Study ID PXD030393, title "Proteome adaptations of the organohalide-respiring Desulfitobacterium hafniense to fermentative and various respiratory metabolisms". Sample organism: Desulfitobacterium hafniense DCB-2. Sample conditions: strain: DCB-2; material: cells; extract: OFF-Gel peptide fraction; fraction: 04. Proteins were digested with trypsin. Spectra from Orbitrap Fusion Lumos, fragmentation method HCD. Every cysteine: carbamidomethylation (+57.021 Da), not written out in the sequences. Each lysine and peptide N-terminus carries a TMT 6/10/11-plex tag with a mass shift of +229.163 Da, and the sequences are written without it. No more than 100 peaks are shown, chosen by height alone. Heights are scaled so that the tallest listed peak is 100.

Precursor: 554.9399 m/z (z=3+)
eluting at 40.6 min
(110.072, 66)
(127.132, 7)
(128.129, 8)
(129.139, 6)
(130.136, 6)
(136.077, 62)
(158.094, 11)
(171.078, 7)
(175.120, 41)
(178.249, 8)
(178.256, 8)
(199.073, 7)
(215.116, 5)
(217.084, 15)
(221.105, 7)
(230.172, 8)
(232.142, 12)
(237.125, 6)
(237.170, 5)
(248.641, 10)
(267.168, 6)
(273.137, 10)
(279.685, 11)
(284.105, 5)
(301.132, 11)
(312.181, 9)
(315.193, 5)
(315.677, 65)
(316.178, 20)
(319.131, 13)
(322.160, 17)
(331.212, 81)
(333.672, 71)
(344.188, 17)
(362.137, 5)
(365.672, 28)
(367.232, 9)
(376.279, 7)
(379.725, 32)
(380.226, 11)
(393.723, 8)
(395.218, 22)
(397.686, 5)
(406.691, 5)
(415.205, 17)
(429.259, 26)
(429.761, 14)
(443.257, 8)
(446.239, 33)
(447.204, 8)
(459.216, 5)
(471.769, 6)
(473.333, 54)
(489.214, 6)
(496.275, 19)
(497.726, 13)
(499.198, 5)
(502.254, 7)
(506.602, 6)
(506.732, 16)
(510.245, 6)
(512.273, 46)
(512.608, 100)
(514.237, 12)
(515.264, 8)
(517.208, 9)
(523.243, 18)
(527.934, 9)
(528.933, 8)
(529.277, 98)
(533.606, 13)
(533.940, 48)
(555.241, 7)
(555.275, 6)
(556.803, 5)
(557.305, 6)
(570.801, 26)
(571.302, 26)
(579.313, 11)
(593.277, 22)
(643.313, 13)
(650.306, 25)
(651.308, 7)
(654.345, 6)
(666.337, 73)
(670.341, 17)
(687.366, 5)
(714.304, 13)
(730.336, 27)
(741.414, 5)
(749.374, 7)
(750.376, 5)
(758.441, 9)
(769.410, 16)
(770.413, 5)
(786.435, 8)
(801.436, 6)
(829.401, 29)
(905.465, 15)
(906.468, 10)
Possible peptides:
#1 REDGVVGM[+15.9949]DM[+15.9949]HR	99%
Error: +9.7 ppm
Share of listed intensity explained: 22%
Cleavages seen: 8 of 11
Organism: Desulfitobacterium hafniense
Residues whose order the peaks leave open: R1-D3, M8-D9
Fragment annotation: imm H (110.072), tag reporter (127.132), tag reporter (128.129), tag reporter (129.139), tag reporter (130.136), y1-NH3 (158.094), y1 (175.120), cleaved tag (230.172), y2 (312.181), b3²⁺ (315.677), b3²⁺+i (316.178), b4²⁺ (344.188), b5²⁺ (393.723), y3-CH4SO (395.218), b6²⁺ (443.257), y3 (459.216), b7²⁺ (471.769), y4-CH4SO (510.245), prec-CH4SO³⁺ (533.606), b4-NH3 (670.341), b4 (687.366), y6-CH4SO (714.304), a5 (758.441), b5-NH3 (769.410), b5-NH3+i (770.413), b5 (786.435)